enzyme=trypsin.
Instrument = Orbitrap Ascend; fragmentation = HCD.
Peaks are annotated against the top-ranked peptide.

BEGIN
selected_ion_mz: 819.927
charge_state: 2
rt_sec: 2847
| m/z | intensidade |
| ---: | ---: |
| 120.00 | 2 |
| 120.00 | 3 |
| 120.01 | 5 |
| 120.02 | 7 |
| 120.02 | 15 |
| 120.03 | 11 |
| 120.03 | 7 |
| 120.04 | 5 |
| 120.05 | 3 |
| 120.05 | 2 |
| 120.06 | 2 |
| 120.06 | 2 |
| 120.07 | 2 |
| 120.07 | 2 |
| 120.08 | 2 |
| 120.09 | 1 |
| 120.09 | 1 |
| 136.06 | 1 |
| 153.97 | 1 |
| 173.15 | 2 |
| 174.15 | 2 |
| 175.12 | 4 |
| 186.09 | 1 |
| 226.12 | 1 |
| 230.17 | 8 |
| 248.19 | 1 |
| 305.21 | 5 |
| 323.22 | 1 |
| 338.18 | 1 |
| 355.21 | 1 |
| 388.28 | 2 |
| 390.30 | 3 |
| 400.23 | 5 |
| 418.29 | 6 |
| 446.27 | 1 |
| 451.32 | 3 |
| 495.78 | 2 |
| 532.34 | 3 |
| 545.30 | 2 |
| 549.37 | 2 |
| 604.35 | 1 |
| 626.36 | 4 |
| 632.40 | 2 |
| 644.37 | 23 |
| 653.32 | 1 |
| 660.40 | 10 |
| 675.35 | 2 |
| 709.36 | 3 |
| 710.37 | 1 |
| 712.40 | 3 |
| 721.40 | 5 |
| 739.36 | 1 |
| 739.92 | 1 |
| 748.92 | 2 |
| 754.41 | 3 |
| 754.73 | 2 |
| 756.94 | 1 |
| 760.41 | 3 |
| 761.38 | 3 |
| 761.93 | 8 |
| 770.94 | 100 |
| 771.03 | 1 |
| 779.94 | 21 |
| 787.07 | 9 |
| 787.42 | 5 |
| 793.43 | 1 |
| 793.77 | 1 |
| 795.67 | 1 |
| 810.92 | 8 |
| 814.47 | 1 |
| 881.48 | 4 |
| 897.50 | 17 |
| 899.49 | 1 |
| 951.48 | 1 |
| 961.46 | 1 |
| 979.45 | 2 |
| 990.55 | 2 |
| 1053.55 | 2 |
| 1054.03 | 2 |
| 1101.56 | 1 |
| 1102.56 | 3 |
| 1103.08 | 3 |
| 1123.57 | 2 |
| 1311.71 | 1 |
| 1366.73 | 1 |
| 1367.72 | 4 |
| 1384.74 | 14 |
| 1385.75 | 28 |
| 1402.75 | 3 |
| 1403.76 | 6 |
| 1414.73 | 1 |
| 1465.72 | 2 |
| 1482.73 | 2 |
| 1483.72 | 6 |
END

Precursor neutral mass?
The value is 1637.839 Da, the product of (m/z − 1.00728) and 2.

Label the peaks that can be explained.
226.12  internal QP
305.21  whole tag
355.21  internal PTR
390.30  a1
418.29  b1
446.27  y4
532.34  b2
626.36  y6-H2O
632.40  a3
644.37  y6
660.40  b3
675.35  b9(2+)
712.40  b11-H3PO4(2+)
761.38  b11(2+)
770.94  parent-H3PO4(2+)
810.92  parent-H2O(2+)
814.47  b5
881.48  y9-H3PO4
897.50  b6-H3PO4
979.45  y9
1123.57  y11-H3PO4

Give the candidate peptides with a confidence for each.
1. [TMTpro]-LNQPGT[Phospho]PTRTAV, secure, 99%

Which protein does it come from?
Dual specificity mitogen-activated protein kinase kinase 2 (MAP2K2, P36507, Homo sapiens), residues 389 to 400.